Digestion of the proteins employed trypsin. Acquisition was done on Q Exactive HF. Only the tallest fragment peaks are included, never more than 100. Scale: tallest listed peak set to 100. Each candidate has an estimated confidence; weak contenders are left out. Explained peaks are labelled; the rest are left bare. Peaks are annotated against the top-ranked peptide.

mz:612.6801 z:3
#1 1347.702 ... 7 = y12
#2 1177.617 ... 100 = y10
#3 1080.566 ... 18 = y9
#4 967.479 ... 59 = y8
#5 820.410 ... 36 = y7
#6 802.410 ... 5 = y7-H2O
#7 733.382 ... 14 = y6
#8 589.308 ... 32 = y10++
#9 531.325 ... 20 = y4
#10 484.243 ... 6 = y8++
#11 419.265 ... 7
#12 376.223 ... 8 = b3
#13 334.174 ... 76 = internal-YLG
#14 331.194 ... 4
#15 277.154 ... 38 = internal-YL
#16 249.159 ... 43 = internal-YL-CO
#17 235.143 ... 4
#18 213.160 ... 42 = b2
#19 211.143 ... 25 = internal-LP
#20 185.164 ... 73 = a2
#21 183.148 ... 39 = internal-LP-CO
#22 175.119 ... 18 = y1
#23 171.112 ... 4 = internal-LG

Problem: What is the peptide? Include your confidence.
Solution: IVYLGLPLFSSDEVKR
Posterior probability: 0.99

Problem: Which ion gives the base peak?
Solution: m/z 1177.617, ion y10, the last 10 residues (PLFSSDEVKR), charge 1+.

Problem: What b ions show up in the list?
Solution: b2 and b3.